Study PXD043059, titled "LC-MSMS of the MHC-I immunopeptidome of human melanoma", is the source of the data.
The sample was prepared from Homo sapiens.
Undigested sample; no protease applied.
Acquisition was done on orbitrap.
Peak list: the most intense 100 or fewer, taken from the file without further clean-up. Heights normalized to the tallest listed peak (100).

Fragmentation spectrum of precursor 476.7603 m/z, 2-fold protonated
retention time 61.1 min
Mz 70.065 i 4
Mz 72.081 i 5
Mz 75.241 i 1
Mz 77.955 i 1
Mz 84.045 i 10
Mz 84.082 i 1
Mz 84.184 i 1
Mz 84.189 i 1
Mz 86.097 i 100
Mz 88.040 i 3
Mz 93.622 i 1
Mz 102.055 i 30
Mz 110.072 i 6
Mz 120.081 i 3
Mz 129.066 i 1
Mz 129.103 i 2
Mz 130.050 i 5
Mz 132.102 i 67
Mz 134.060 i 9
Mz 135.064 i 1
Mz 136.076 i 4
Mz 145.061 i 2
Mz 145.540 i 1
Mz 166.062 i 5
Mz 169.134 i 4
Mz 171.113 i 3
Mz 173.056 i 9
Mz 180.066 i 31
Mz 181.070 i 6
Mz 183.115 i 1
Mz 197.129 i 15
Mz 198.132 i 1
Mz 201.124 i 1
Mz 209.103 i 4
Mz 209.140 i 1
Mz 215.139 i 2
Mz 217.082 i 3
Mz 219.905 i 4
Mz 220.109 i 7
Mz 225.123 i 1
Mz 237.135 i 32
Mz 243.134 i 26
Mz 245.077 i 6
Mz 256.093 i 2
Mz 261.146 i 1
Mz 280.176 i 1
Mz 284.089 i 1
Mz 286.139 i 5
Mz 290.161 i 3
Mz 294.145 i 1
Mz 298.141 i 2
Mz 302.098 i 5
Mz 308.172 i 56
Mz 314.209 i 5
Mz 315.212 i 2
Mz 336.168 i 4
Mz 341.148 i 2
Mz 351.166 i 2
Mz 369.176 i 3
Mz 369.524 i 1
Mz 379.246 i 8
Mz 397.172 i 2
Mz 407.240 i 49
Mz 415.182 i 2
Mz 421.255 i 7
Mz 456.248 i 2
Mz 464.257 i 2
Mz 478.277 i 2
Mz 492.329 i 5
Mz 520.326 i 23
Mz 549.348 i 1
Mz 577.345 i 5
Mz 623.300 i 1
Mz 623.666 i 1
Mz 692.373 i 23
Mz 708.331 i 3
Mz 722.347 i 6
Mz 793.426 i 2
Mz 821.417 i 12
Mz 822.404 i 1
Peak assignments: Imm-V 72.081 | Imm-E-H2O 84.045 | Imm-L/I 86.097 | Imm-D 88.040 | Imm-E 102.055 | Imm-H 110.072 | y1 132.102 | int GD-CO 145.061 | int AV 171.113 | int GD 173.056 | int HA 209.103 | a2 209.140 | int DE-CO 217.082 | b2 237.135 | y2-H2O 243.134 | int DE 245.077 | y2 261.146 | a3 280.176 | int GDE-H2O 284.089 | int IGD 286.139 | b3-H2O 290.161 | int GDE 302.098 | b3 308.172 | a4 379.246 | b4 407.240 | y4-H2O 415.182 | int HAVI 421.255 | a5 492.329 | b5 520.326 | a6 549.348 | b6 577.345 | b7 692.373 | a8 793.426 | b8 821.417
Plausible peptides:
#1 VHAVIGDEL (confidence 99%)
Modifications: none; Theoretical neutral mass: 951.5025 Da; Explained intensity: 77%; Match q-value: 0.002; Protein match: CLIP-associating protein 2 (CLASP2, O75122); Position in protein: 1247-1255; Species: Homo sapiens; Measured neutral mass: 951.506 Da; Order not fixed by the main ion series: V1-H2